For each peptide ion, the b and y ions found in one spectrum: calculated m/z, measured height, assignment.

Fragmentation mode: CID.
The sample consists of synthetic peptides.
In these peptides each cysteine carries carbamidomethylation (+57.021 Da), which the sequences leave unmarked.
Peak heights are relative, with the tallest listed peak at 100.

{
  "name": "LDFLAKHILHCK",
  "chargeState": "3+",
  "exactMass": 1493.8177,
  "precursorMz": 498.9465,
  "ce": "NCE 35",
  "ions": [[229.118, 15, "b(2)"], [279.147, 2, "y(4) 2+"], [307.143, 7, "y(2)"], [335.689, 9, "y(5) 2+"], [376.187, 9, "b(3)"], [404.218, 11, "y(6) 2+"], [413.235, 5, "b(7) 2+"], [444.202, 13, "y(3)"], [468.266, 10, "y(7) 2+"], [469.777, 10, "b(8) 2+"], [489.271, 6, "b(4)"], [503.784, 5, "y(8) 2+"], [526.319, 3, "b(9) 2+"], [557.286, 21, "y(4)"], [560.308, 40, "b(5)"], [594.848, 8, "b(10) 2+"], [633.861, 100, "y(10) 2+"], [670.370, 8, "y(5)"], [674.863, 6, "b(11) 2+"], [691.374, 85, "y(11) 2+"], [807.429, 14, "y(6)"], [825.462, 3, "b(7)"], [938.546, 2, "b(8)"]]
}

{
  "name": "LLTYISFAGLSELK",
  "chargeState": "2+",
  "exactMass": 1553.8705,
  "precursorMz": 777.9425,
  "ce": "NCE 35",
  "ions": [[227.175, 2, "b(2)"], [260.197, 5, "y(2)"], [328.223, 4, "b(3)"], [389.239, 12, "y(3)"], [476.271, 30, "y(4)"], [491.286, 13, "b(4)"], [532.803, 1, "y(10) 2+"], [589.356, 10, "y(5)"], [604.370, 22, "b(5)"], [646.377, 61, "y(6)"], [664.858, 21, "y(12) 2+"], [691.403, 9, "b(6)"], [717.414, 36, "y(7)"], [721.401, 3, "y(13) 2+"], [838.471, 6, "b(7)"], [864.483, 37, "y(8)"], [909.508, 16, "b(8)"], [951.515, 100, "y(9)"], [966.529, 6, "b(9)"], [1064.599, 35, "y(10)"], [1079.614, 16, "b(10)"], [1166.646, 14, "b(11)"], [1227.662, 15, "y(11)"], [1295.688, 3, "b(12)"], [1328.710, 24, "y(12)"], [1408.772, 7, "b(13)"]]
}

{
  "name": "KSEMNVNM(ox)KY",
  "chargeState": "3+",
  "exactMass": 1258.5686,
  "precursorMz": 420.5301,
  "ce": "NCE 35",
  "ions": [[182.081, 36, "y(1)"], [216.134, 2, "b(2)"], [229.109, 15, "y(3) 2+"], [238.612, 2, "b(4) 2+"], [286.131, 22, "y(4) 2+"], [295.634, 16, "b(5) 2+"], [310.176, 4, "y(2)"], [335.665, 31, "y(5) 2+"], [345.177, 48, "b(3)"], [392.687, 6, "y(6) 2+"], [402.189, 33, "b(7) 2+"], [457.212, 17, "y(3)"], [458.207, 8, "y(7) 2+"], [476.217, 14, "b(4)"], [522.728, 5, "y(8) 2+"], [539.755, 42, "b(9) 2+"], [566.244, 3, "y(9) 2+"], [571.254, 100, "y(4)"], [590.260, 86, "b(5)"], [670.323, 9, "y(5)"], [689.329, 9, "b(6)"]]
}